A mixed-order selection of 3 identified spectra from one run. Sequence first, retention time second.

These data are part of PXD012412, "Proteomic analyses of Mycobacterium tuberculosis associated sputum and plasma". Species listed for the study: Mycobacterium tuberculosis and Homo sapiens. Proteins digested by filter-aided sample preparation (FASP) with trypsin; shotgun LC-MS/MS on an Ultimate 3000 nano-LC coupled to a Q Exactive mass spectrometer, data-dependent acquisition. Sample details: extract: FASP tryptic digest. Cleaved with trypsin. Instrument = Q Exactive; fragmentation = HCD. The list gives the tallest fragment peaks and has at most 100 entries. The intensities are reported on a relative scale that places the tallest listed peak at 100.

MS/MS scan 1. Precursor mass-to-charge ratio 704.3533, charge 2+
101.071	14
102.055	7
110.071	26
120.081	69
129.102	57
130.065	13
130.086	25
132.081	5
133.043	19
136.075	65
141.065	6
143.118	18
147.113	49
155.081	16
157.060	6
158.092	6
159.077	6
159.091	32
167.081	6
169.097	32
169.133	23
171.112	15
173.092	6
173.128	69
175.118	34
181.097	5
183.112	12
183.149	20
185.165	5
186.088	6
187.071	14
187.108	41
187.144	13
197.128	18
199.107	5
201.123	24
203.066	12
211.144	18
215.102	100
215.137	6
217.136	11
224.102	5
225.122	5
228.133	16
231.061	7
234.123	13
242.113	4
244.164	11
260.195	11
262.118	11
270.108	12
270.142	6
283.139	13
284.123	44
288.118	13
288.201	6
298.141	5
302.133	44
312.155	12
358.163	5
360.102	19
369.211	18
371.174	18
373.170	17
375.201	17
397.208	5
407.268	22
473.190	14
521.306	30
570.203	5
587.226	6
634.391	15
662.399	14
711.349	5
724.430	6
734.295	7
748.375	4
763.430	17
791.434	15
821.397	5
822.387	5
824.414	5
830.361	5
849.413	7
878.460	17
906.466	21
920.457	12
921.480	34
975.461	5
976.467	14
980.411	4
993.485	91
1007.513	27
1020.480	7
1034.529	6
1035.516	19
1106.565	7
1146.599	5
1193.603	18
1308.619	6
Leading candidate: VDSLN(deam)DEINFLK 99%
Identified fragments: {"102.06": "immonium E", "120.08": "immonium F", "129.10": "y1-H2O", "130.09": "y1-NH3", "147.11": "y1", "187.11": "a2", "215.10": "b2", "260.20": "y2", "284.12": "b3-H2O", "302.13": "b3", "360.10": "internal-N(deam)DE", "375.20": "internal-INF", "397.21": "b4-H2O", "407.27": "y3", "473.19": "internal-LN(deam)DE", "521.31": "y4", "634.39": "y5", "763.43": "y6", "878.46": "y7", "976.47": "y8-NH3", "993.49": "y8", "1106.57": "y9", "1193.60": "y10", "1308.62": "y11"}
tR = 80.3 min

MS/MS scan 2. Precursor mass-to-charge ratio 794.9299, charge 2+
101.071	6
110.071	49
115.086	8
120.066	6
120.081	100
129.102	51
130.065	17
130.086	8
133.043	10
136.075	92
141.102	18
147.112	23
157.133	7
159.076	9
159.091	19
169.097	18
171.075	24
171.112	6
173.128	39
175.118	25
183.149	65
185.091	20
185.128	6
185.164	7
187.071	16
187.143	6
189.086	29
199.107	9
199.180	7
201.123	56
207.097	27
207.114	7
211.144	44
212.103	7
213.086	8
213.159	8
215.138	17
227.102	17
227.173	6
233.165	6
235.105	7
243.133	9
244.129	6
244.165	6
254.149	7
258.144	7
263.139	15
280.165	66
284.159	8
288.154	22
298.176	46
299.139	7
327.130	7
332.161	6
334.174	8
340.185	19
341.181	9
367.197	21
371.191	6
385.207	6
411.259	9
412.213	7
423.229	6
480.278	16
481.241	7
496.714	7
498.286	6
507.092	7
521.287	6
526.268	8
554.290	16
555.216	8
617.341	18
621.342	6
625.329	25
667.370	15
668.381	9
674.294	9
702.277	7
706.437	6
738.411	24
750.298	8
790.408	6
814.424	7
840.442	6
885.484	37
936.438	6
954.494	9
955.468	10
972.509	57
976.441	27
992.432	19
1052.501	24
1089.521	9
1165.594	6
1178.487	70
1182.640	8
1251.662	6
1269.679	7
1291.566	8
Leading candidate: APDKNVIFSPLSIST 99%
Identified fragments: {"120.07": "y1", "120.08": "immonium F", "141.10": "a2", "169.10": "b2", "189.09": "y2-H2O", "207.10": "y2", "280.17": "internal-SPL-H2O", "288.15": "internal-SIS", "298.18": "internal-SPL", "332.16": "internal-FSP", "341.18": "internal-PDK", "385.21": "internal-SPLS", "411.26": "internal-PLSI", "412.21": "b4", "498.29": "internal-PLSIS", "526.27": "b5", "554.29": "internal-PDKNV", "617.34": "y6", "625.33": "b6", "667.37": "internal-PDKNVI", "738.41": "b7", "885.48": "b8", "954.49": "b9-H2O", "972.51": "b9", "1182.64": "b11", "1251.66": "b12-H2O", "1269.68": "b12"}
tR = 88.4 min

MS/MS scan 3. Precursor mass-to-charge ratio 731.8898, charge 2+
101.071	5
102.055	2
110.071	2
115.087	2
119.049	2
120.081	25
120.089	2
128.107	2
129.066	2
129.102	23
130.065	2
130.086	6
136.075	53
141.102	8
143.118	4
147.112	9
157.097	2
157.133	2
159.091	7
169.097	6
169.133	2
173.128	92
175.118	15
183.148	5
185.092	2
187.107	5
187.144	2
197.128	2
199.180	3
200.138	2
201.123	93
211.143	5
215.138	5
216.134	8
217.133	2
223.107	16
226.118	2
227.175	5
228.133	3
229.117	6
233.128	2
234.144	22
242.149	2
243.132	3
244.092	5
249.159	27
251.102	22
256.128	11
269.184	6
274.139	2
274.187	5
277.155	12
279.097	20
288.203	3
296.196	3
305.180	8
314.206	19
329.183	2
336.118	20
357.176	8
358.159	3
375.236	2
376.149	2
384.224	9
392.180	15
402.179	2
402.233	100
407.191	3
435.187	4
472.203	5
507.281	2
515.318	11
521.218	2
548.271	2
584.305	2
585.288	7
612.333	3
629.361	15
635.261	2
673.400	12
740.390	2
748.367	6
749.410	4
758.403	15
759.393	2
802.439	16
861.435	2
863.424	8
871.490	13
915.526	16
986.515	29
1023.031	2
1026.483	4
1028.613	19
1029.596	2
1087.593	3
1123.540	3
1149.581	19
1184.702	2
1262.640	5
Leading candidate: SLLYDLENLPASK 99%
Identified fragments: {"102.06": "immonium E", "129.10": "y1-H2O", "130.09": "y1-NH3", "136.08": "immonium Y", "141.10": "internal-PA-CO", "147.11": "y1", "169.10": "internal-PA", "173.13": "a2", "183.15": "internal-LP-CO", "199.18": "internal-LL-CO", "200.14": "internal-NL-CO", "201.12": "b2", "211.14": "internal-LP", "215.14": "internal-LE-CO", "216.13": "y2-H2O", "227.18": "internal-LL", "228.13": "internal-NL", "229.12": "internal-DL", "234.14": "y2", "243.13": "internal-LE", "244.09": "internal-EN", "249.16": "internal-LY-CO", "251.10": "internal-YD-CO", "256.13": "internal-PAS", "277.16": "internal-LY", "279.10": "internal-YD", "296.20": "b3-H2O", "305.18": "y3", "314.21": "b3", "357.18": "internal-LEN", "358.16": "internal-DLE", "384.22": "y4-H2O", "392.18": "internal-LYD", "402.23": "y4", "472.20": "internal-DLEN", "515.32": "y5", "612.33": "y6-NH3", "629.36": "y6", "740.39": "y7-H2O", "758.40": "y7", "871.49": "y8", "986.52": "y9", "1149.58": "y10"}
tR = 93.9 min